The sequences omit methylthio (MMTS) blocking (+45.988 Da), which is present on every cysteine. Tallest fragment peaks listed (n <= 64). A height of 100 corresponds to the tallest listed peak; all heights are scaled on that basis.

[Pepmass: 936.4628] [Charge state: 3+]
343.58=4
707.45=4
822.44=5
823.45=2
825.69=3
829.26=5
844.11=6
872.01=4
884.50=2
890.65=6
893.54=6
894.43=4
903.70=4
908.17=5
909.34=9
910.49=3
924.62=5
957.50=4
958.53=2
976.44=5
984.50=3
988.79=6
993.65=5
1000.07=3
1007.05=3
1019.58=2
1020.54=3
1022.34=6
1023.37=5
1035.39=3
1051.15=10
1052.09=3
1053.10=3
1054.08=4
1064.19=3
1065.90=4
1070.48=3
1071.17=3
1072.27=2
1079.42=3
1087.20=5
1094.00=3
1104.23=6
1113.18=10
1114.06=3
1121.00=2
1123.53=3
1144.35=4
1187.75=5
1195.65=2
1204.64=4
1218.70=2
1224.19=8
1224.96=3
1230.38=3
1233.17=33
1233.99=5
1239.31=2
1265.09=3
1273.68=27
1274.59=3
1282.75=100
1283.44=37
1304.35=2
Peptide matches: {"DIWQGTKPGEWVSMAVLSDGSYGVPK": "99%"}
Modifications: none; Error: +1.1 ppm; Share of listed intensity explained: 48%; Bond coverage: 10 of 25; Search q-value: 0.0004; Protein: Malate dehydrogenase (BEMITA_LOCUS5247, A0A7S5HG12); Species: Bemisia tabaci; Neutral mass: 2806.367 Da; Stretches of unproven order: D1-T6, P8-V16, S21-Y22, P25-K26
What each peak is:
1282.75 b24++
1233.17 b23++
1273.68 b24-H2O++
1051.15 b19++
909.34 y9
1022.34 y10
829.26 b7
822.44 y8
1204.64 b22++
1054.08 y20++
910.49 y9 isotope
1079.42 b20++
823.45 y8 isotope

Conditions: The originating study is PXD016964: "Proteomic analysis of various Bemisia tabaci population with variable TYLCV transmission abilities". This sample is of Bemisia tabaci origin. Sample conditions: material: whole adult insects; medium: cotton seedlings. The peptides result from digestion with trypsin. Acquired on LTQ Orbitrap Velos. The fragment scans are low resolution (about ±0.5 m/z).